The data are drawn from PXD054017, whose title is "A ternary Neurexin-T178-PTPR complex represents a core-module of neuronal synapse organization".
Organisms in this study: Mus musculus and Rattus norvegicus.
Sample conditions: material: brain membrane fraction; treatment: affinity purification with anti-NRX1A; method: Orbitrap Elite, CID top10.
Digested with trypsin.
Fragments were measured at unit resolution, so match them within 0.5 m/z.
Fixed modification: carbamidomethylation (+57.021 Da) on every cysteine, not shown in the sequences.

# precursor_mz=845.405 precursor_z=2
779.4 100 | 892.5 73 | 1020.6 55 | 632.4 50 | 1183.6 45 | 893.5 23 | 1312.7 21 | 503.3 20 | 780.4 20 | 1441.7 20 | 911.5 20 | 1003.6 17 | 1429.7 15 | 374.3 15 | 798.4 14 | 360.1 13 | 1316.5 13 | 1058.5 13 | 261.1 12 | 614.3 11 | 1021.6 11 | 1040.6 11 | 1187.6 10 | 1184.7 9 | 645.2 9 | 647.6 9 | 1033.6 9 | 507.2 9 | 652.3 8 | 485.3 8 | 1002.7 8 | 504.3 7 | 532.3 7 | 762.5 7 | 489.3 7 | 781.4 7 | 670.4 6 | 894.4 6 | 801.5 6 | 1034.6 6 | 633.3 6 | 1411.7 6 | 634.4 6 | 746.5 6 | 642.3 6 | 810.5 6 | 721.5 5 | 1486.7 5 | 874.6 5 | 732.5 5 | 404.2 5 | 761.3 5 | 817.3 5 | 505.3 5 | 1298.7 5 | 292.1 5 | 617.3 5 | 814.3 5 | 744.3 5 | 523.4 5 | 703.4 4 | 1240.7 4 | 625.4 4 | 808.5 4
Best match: unidentified